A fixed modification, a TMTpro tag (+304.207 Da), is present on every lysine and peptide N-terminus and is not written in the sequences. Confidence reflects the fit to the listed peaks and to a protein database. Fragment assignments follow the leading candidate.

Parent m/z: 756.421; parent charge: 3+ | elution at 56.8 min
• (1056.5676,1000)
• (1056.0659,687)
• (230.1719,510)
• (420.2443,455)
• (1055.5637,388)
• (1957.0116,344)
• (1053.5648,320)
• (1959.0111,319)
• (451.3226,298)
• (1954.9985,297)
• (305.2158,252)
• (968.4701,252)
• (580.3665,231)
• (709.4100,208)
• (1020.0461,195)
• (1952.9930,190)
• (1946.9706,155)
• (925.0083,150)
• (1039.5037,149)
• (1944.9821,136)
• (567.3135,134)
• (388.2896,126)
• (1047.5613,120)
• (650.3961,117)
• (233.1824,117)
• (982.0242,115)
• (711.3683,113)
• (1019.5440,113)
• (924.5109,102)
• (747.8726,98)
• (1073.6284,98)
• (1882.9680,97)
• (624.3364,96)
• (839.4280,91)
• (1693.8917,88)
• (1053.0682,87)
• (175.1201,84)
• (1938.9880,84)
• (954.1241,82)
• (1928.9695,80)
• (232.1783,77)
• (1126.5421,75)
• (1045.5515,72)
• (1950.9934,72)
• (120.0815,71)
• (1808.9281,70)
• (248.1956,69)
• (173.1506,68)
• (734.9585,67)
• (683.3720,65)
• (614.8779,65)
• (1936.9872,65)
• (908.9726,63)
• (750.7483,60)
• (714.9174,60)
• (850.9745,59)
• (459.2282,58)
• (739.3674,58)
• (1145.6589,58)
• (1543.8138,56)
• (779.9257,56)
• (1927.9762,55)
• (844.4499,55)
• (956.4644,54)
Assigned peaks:
- y(1), 451.32
- y(2), 580.37
- y(3), 709.41
- y(5) 2+, 614.88
- y(6) 2+, 650.40
- y(7) 2+, 714.92
- y(10) 2+, 850.97
- y(11) 2+, 924.51
- b(1), 420.24
- b(2), 567.31
- b(3), 624.34
- b(4), 711.37
- b(5), 839.43
- b(6), 968.47
- b(7), 1039.50
- b(8), 1126.54
- b(9) 2+, 779.93
- b(10) 2+, 844.45
- b(11) 2+, 908.97
- a(4), 683.37
- parent-NH3 3+, 750.75
- Imm-F, 120.08
- intact tag, 305.22
- y(11) 2+ isotope, 925.01
Putative peptide: DFGSQEASKEEK (0.99)
Mods: only the fixed ones
Explained intensity: 32%
Cleavages seen: 11 of 11
Source protein: von Willebrand factor A domain-containing protein 5A (Vwa5a, Q99KC8)
Protein positions: 558-569
Protein's organism: Mus musculus

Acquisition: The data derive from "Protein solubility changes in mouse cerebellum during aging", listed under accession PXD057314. The sample under study is from Mus musculus. Sample details: run type: fraction series; material: cerebellum; fraction: 64. The digesting enzyme was trypsin. Spectra from Orbitrap Exploris 480, fragmentation method HCD.